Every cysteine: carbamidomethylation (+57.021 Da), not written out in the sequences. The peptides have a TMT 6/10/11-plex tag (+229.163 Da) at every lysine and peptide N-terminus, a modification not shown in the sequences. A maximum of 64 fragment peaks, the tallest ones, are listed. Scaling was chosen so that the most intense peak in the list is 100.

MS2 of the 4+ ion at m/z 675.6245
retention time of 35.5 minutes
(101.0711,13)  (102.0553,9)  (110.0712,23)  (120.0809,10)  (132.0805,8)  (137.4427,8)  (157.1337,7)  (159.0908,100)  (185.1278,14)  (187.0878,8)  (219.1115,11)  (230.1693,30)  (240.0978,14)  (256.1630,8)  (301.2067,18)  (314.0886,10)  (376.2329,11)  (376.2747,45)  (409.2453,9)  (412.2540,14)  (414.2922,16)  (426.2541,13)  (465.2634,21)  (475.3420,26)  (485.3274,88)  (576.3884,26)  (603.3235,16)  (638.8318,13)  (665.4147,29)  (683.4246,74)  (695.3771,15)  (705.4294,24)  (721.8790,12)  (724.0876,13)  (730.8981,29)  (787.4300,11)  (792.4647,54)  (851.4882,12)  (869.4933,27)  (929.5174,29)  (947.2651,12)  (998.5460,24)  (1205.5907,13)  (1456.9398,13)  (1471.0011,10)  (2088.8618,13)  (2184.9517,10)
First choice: ALAPTWEQLALAFEHSETVK (confidence 0.99)
Elemental formula: C119[13C]8H197N27[15N]2O35 | Monoisotopic mass: 2698.4736 Da | Neutral mass: 2698.469 Da
Assignments: 376.2747 -> y_1, 475.3420 -> y_2, 576.3884 -> y_3, 705.4294 -> y_4, 792.4647 -> y_5, 929.5174 -> y_6, 465.2634 -> y_6^2, 603.3235 -> y_8^2, 638.8318 -> y_9^2, 695.3771 -> y_10^2, 730.8981 -> y_11^2, 787.4300 -> y_12^2, 301.2067 -> b_1, 414.2922 -> b_2, 485.3274 -> b_3, 683.4246 -> b_5, 869.4933 -> b_6, 998.5460 -> b_7, 665.4147 -> b_5-H2O, 157.1337 -> LA-CO internal, 185.1278 -> LA internal, 219.1115 -> AF internal, 256.1630 -> ALA internal, 101.0711 -> Q immonium, 102.0553 -> E immonium, 110.0712 -> H immonium, 120.0809 -> F immonium, 159.0908 -> W immonium, 230.1693 -> intact tag

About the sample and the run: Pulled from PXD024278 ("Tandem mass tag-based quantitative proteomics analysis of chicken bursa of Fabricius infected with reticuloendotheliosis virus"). The specimen is from Gallus gallus. Bursa ground in liquid nitrogen, TCA/acetone precipitation, SDS lysis, trypsin digestion, TMT labelling and pooling, high-pH reversed-phase fractionation into 6 fractions; nanoLC (EASY-nLC 1000) Q Exactive Plus DDA. Conditions of this sample: strain: specific-pathogen-free chicken; material: bursa of Fabricius; fraction: 5. The proteins had been digested by trypsin. Spectra were recorded on Q Exactive Plus using HCD fragmentation.